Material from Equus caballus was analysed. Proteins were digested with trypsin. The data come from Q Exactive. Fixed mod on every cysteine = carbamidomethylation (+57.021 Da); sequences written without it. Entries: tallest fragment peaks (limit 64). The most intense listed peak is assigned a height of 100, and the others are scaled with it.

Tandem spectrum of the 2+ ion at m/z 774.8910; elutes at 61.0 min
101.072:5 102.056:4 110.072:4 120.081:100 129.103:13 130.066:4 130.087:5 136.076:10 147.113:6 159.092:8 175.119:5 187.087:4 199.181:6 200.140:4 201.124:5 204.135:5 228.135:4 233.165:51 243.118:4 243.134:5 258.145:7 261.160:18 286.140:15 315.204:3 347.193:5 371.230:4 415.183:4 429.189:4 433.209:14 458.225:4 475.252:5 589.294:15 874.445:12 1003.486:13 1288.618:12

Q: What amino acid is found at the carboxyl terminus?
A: Residue: lysine (K).

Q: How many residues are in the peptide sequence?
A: It contains 13 residues.

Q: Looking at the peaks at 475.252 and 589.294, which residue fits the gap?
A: Between the peaks lies a gap of 114.042, matching asparagine (N), for which the residue mass is 114.043.

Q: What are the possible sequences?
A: FLGDIEVWNQAEK - confident

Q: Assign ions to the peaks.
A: 101.072 = Q immonium | 102.056 = E immonium | 120.081 = F immonium | 129.103 = y1-H2O | 130.087 = y1-NH3 | 147.113 = y1 | 159.092 = W immonium | 233.165 = a2 | 243.134 = internal IE | 258.145 = y2-H2O | 261.160 = b2 | 286.140 = internal LGD | 347.193 = y3 | 415.183 = internal GDIE | 429.189 = internal WNQ | 433.209 = b4 | 458.225 = y4-NH3 | 475.252 = y4 | 589.294 = y5 | 874.445 = y7 | 1003.486 = y8 | 1288.618 = y11

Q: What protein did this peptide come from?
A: threonine--tRNA ligase (TARS1, A0A9L0SZP2), residues 488 to 500 (other genes whose proteins hold it: 1).